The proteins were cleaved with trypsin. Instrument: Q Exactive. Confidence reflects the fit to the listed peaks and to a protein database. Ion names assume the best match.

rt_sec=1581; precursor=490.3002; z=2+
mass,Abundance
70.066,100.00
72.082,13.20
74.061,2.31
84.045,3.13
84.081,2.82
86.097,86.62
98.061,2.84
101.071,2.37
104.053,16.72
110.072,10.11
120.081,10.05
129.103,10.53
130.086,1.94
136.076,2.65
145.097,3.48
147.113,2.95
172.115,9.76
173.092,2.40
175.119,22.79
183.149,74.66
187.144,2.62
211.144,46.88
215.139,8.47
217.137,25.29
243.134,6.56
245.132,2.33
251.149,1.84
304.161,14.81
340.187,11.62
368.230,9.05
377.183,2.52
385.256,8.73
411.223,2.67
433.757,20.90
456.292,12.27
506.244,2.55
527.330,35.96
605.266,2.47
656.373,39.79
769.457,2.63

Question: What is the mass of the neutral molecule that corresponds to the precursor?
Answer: 978.586 Da [(m/z − 1.00728) × 2].

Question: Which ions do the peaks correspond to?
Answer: 70.066 -> immonium P | 84.045 -> immonium E-H2O | 86.097 -> immonium L/I | 175.119 -> y1 | 183.149 -> a2 | 211.144 -> b2 | 215.139 -> LE-CO internal | 243.134 -> LE internal | 340.187 -> PLE internal | 368.230 -> y3-NH3 | 385.256 -> y3 | 411.223 -> PLEA internal | 433.757 -> y8^2 | 456.292 -> y4 | 527.330 -> y5 | 656.373 -> y6 | 769.457 -> y7

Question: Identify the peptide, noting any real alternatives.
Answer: LPLEAAPIR
How sure: almost certain

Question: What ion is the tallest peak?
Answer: You are looking at immonium P at m/z 70.066, which corresponds to the immonium ion of proline.

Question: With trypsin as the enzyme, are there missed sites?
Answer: No missed cleavages.